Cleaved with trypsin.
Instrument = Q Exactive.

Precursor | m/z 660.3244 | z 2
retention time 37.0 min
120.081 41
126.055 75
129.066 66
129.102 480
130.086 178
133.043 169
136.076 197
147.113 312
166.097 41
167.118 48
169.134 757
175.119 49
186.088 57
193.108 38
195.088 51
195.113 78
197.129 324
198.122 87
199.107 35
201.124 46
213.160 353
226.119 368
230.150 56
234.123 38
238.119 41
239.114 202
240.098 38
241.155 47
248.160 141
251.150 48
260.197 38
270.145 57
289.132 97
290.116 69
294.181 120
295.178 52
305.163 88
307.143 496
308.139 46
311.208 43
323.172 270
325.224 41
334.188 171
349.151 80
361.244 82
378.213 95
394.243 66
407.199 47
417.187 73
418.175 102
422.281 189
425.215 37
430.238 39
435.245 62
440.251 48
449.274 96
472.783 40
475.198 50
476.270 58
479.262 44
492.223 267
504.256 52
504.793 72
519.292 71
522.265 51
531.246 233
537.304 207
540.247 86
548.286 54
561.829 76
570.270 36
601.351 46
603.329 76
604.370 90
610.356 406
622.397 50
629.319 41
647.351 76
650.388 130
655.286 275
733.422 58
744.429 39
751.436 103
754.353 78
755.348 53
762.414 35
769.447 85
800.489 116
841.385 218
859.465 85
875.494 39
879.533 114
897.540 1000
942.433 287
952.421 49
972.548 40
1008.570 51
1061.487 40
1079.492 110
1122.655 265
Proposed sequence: (+26.02)-TLHTSVYGQC(+57.02)K
Confidence in the match: strong
PTMs: an acetaldehyde adduct on the N-terminus and carbamidomethylation on C10 | Monoisotopic mass: 1318.6340 Da | Precursor mass error: +0.2 ppm | Explained intensity: 36% | Backbone bonds with an ion: 8 of 10 | Observed mass: 1318.634 Da
Fragment annotation:
129.102: y1-H2O
130.086: y1-NH3
133.043: immonium C(cam)
136.076: immonium Y
147.113: y1
213.160: a2
241.155: b2
289.132: y2-H2O
290.116: y2-NH3
307.143: y2
349.151: int YGQ
378.213: b3
418.175: y3-NH3
425.215: int HTSV
475.198: y4-NH3
479.262: b4
492.223: y4
531.246: y9-H2O++
540.247: y9++
548.286: b5-H2O
647.351: b6-H2O
655.286: y5
754.353: y6
841.385: y7
942.433: y8
1061.487: y9-H2O
1079.492: y9